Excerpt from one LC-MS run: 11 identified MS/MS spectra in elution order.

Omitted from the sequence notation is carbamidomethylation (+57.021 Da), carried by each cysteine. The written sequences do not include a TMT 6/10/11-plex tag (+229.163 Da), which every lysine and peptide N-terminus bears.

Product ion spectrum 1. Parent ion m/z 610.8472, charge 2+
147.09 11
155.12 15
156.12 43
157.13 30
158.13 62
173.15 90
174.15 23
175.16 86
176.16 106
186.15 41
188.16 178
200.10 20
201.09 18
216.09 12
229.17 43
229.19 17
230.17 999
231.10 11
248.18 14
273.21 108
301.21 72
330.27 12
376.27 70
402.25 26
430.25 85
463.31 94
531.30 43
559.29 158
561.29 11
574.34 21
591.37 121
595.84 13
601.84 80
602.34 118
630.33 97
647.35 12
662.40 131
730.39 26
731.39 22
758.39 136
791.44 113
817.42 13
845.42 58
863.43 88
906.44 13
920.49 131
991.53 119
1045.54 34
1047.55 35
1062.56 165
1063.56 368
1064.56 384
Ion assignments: 376.27 y1; 463.31 y2; 591.37 y3; 662.40 y4; 791.44 y5; 920.49 y6; 301.21 b1; 430.25 b2; 559.29 b3; 630.33 b4; 758.39 b5; 845.42 b6; 574.34 y3-NH3; 273.21 a1; 402.25 a2; 531.30 a3; 730.39 a5; 601.84 prec-H2O^2; 602.34 prec-NH3^2; 230.17 tag ion
Interpretation: AEEAQSK [near certain]
Explained intensity: 56%
Source protein: Eukaryotic translation initiation factor 3 subunit 10 (HaLaN_11983, A0A699Z2C9)
Neutral mass: 1219.680 Da
Order not fixed by the main ion series: none

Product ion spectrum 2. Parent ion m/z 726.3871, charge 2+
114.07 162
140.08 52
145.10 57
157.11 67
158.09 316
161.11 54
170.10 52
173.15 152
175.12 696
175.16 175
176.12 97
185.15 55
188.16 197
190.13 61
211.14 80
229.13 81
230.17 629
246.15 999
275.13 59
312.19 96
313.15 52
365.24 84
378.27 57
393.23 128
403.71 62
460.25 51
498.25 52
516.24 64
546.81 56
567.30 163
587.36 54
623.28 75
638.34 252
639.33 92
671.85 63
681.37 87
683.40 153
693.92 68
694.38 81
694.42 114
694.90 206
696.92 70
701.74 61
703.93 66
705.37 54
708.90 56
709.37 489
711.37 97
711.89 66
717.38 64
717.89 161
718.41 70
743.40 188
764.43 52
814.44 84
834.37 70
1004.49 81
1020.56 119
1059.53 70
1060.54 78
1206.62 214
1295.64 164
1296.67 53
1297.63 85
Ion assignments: 175.12 y1; 246.15 y2; 743.40 y7; 814.44 y8; 1059.53 y11; 393.23 b1; 567.30 b3; 638.34 b4; 709.37 b5; 1020.56 b8; 1206.62 b10; 157.11 y1-H2O; 158.09 y1-NH3; 229.13 y2-NH3; 516.24 y5-NH3; 365.24 a1; 681.37 a5; 717.38 prec-H2O^2; 312.19 internal PLT; 230.17 tag ion; 1060.54 y11 isotope
Interpretation: YSSAAPLTADAR [near certain]
Explained intensity: 57%
Neutral mass: 1450.760 Da
Order not fixed by the main ion series: P6-T8, A9-D10

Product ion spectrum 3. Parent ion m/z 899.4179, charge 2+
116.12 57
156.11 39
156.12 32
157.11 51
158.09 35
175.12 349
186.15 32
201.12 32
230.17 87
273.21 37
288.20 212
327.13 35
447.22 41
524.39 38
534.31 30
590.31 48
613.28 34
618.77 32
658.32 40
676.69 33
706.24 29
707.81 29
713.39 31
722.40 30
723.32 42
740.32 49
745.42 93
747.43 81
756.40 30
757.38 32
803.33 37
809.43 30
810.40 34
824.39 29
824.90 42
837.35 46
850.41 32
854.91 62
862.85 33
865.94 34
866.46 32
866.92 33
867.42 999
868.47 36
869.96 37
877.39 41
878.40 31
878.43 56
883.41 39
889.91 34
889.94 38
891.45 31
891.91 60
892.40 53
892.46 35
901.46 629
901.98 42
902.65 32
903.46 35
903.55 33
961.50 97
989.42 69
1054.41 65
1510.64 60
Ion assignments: 175.12 y1; 288.20 y2; 745.42 y7; 961.50 y9; 447.22 b2; 837.35 b5; 1510.64 b12; 158.09 y1-NH3; 989.42 b7-CH4SO; 867.42 prec-CH4SO^2; 230.17 tag ion
Interpretation: GCM(ox)QDTDLSAADLR [very likely]
Explained intensity: 44%
Neutral mass: 1796.821 Da
Order not fixed by the main ion series: G1-C2, M3-D5, T6-D7, L8-D12

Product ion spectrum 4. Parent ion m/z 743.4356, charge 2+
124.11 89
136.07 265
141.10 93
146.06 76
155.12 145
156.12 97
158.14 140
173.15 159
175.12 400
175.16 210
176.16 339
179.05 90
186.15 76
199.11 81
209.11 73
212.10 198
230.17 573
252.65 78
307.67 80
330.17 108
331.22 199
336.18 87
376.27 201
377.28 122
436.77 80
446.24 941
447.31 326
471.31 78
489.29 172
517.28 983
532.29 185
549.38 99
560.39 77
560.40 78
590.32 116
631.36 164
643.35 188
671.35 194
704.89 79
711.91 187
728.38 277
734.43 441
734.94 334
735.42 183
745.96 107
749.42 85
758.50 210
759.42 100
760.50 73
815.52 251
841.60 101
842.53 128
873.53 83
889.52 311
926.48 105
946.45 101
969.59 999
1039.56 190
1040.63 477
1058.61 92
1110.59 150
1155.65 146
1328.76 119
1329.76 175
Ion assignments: 376.27 y1; 447.31 y2; 560.39 y3; 758.50 y5; 815.52 y6; 436.77 y7^2; 969.59 y8; 1040.63 y9; 1155.65 y10; 331.22 b1; 446.24 b2; 517.28 b3; 671.35 b5; 728.38 b6; 926.48 b8; 1039.56 b9; 1110.59 b10; 489.29 a3; 734.43 prec-H2O^2; 212.10 internal PGG; 230.17 tag ion
Interpretation: TDAPGGPTLAK [near certain]
Explained intensity: 55%
Source protein: Radial spoke head protein 9 homolog (HaLaN_07641, A0A699YPH1)
Neutral mass: 1484.857 Da
Order not fixed by the main ion series: P7-T8

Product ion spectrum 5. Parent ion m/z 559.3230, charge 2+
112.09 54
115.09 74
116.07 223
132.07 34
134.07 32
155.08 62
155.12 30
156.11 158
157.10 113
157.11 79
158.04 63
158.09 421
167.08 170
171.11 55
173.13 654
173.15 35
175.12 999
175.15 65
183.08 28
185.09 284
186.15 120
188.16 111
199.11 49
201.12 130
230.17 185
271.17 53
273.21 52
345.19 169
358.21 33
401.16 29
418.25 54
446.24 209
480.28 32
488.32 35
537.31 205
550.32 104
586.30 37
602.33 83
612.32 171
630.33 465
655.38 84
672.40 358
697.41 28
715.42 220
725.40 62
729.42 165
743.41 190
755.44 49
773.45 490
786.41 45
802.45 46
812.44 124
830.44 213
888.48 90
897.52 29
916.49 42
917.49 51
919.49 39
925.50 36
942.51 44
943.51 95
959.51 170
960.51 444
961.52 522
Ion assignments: 175.12 y1; 488.32 y4; 672.40 y6; 773.45 y7; 345.19 b1; 446.24 b2; 630.33 b4; 743.41 b5; 830.44 b6; 157.11 y1-H2O; 158.09 y1-NH3; 271.17 y2-NH3; 358.21 y3-NH3; 655.38 y6-NH3; 755.44 y7-H2O; 612.32 b4-H2O; 725.40 b5-H2O; 812.44 b6-H2O; 418.25 a2; 602.33 a4; 715.42 a5; 802.45 a6; 550.32 prec-H2O^2; 157.10 internal PS-CO; 167.08 internal PS-H2O; 171.11 internal TP-CO; 173.13 internal SI-CO; 185.09 internal PS; 199.11 internal TP; 201.12 internal SI; 112.09 Imm-R-NH3; 230.17 tag ion
Interpretation: DTPSISIR [near certain]
Explained intensity: 67%
Neutral mass: 1116.631 Da
Order not fixed by the main ion series: P3-S4

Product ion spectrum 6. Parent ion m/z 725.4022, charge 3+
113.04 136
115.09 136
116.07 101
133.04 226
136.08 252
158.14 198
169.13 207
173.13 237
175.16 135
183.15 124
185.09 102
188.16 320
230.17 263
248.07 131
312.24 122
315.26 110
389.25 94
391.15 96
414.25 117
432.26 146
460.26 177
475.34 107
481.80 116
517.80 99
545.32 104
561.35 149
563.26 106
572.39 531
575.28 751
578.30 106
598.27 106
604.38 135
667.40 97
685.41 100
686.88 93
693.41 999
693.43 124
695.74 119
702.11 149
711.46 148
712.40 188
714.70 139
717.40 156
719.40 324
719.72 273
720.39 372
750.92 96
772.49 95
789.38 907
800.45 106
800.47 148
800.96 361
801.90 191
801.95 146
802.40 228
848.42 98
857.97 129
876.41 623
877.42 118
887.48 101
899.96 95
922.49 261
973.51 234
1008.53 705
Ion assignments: 475.34 y2; 572.39 y3; 693.41 y10^2; 750.92 y11^2; 800.47 y12^2; 857.97 y13^2; 922.49 y14^2; 460.26 b2; 575.28 b3; 789.38 b5; 876.41 b6; 801.90 b12^2; 899.96 b14^2; 711.46 y4-NH3; 432.26 a2; 848.42 a6; 719.40 prec-H2O^3; 719.72 prec-NH3^3; 185.09 internal SP; 248.07 internal CS; 133.04 Imm-C(cam); 230.17 tag ion; 802.40 b12^2 isotope
Interpretation: TEDVDSPLCSIRPVK [near certain]
Explained intensity: 51%
Neutral mass: 2173.185 Da
Order not fixed by the main ion series: P7-R12

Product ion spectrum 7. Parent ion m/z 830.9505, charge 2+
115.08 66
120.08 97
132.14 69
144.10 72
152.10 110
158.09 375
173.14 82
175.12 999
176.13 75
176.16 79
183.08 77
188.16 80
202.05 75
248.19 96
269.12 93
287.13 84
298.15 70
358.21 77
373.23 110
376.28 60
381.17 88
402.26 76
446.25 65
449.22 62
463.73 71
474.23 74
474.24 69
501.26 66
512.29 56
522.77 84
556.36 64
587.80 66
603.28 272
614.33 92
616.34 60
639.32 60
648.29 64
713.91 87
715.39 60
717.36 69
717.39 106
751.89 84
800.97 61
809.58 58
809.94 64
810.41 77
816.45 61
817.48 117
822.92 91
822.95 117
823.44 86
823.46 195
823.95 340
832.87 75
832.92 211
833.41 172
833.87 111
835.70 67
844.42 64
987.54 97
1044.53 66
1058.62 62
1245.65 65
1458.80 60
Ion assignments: 175.12 y1; 817.48 y7; 1058.62 y9; 474.24 b2; 603.28 b3; 844.42 b5; 1044.53 b7; 158.09 y1-NH3; 287.13 y2-NH3; 501.26 y4-NH3; 446.25 a2
Interpretation: EDEIQTVVTLER [very likely]
Explained intensity: 32%
Neutral mass: 1659.886 Da
Order not fixed by the main ion series: E1-D2, I4-Q5, T6-V7, V8-E11

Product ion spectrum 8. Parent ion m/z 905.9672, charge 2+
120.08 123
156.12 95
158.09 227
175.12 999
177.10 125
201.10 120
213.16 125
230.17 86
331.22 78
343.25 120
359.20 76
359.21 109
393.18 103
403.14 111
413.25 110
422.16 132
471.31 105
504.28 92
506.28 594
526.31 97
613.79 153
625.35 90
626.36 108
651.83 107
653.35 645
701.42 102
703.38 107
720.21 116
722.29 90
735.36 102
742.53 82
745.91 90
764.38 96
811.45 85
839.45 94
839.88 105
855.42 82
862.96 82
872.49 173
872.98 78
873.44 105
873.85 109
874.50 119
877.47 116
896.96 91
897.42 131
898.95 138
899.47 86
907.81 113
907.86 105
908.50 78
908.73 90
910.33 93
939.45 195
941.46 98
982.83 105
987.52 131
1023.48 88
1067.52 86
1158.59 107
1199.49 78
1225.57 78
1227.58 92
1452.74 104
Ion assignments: 175.12 y1; 872.49 y8; 987.52 y9; 1158.59 y11; 1452.74 y13; 359.21 b1; 506.28 b2; 653.35 b3; 939.45 b6; 1225.57 b9; 158.09 y1-NH3; 1023.48 b7-NH3; 331.22 a1; 625.35 a3; 896.96 prec-H2O^2; 213.16 internal IV; 120.08 Imm-F; 230.17 tag ion
Interpretation: EFFGNDTANIVQAR [near certain]
Explained intensity: 46%
Source protein: Ubiquinol-cytochrome c chaperone domain-containing protein (HaLaN_19263, A0A699ZH33)
Neutral mass: 1809.920 Da
Order not fixed by the main ion series: G4-N5, T7-N9, I10-A13

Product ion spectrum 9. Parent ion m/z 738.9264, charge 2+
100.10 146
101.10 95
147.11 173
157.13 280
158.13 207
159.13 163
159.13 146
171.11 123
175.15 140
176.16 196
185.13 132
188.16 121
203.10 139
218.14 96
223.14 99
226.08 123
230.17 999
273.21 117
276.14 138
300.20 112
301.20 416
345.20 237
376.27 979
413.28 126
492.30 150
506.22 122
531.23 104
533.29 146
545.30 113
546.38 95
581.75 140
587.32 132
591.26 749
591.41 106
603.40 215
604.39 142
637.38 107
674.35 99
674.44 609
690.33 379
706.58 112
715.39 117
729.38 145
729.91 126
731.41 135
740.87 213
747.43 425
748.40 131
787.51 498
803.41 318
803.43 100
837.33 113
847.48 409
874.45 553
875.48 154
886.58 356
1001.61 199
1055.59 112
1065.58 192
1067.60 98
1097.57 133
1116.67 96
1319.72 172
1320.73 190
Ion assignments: 376.27 y1; 546.38 y3; 603.40 y4; 674.44 y5; 787.51 y6; 886.58 y7; 1001.61 y8; 345.20 b1; 591.26 b3; 690.33 b4; 803.41 b5; 874.45 b6; 492.30 y8-H2O^2; 729.91 prec-H2O^2
Interpretation: DMDVIAGGIK [near certain]
Explained intensity: 39%
Neutral mass: 1475.838 Da
Order not fixed by the main ion series: G8-I9

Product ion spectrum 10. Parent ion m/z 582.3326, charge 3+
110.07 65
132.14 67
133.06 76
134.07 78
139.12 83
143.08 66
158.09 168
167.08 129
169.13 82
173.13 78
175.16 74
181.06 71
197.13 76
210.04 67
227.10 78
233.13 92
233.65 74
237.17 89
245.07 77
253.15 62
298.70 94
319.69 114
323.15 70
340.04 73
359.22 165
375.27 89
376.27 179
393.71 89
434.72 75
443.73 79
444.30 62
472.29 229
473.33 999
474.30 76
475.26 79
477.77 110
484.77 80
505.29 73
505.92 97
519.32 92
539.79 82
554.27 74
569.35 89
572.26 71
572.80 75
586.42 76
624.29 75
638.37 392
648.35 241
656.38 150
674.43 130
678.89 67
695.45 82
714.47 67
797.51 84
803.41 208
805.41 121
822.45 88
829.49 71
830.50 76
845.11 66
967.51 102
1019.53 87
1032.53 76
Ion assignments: 376.27 y1; 473.33 y2; 237.17 y2^2; 586.42 y3; 714.47 y4; 829.49 y5; 359.22 b1; 472.29 b2; 569.35 b3; 656.38 b4; 803.41 b5; 638.37 b4-H2O; 444.30 a2; 830.50 y5 isotope
Interpretation: ELPSM(ox)LDQLPK [near certain]
Explained intensity: 39%
Source protein: Uncharacterized protein (HaLaN_15013, A0A699Z6N8)
Neutral mass: 1743.976 Da
Order not fixed by the main ion series: none

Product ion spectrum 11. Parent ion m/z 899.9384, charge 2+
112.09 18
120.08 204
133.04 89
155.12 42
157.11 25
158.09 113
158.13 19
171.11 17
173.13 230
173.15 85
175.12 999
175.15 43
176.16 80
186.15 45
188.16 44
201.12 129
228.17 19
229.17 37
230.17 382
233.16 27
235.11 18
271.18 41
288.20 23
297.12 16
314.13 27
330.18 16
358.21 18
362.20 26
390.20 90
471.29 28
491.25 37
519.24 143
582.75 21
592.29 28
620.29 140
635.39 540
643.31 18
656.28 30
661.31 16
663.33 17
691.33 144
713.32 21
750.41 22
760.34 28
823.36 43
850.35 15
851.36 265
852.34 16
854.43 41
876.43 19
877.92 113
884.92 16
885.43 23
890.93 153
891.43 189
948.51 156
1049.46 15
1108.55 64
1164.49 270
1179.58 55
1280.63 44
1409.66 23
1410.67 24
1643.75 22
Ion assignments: 175.12 y1; 288.20 y2; 635.39 y5; 750.41 y6; 948.51 y8; 1108.55 y9; 1179.58 y10; 1280.63 y11; 1409.66 y12; 390.20 b1; 519.24 b2; 620.29 b3; 691.33 b4; 851.36 b5; 1049.46 b7; 1164.49 b8; 157.11 y1-H2O; 158.09 y1-NH3; 271.18 y2-NH3; 358.21 y3-NH3; 471.29 y4-NH3; 362.20 a1; 491.25 a2; 592.29 a3; 663.33 a4; 823.36 a5; 890.93 prec-H2O^2; 891.43 prec-NH3^2; 173.13 internal LS-CO; 201.12 internal LS; 314.13 internal PTD; 661.31 internal PTDFLS; 112.09 Imm-R-NH3; 120.08 Imm-F; 133.04 Imm-C(cam); 230.17 tag ion; 1410.67 y12 isotope
Interpretation: CETACPTDFLSIR [near certain]
Explained intensity: 84%
Source protein: Photosystem I iron-sulfur center (psaC, A0A0S2ICM7)
Neutral mass: 1797.862 Da
Order not fixed by the main ion series: P6-T7, F9-S11

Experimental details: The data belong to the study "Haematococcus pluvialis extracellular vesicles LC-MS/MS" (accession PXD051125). The sample: organism: Haematococcus pluvialis; material: extracellular vesicles from culture medium; treatment: high light (350 µmol/m2/s) and sodium acetate (45 mM) stress; extract: exosome protein extraction kit, tryptic peptides; method: TMT labelling, HPLC fractionation, LC-MS/MS. Protease for the digest: trypsin.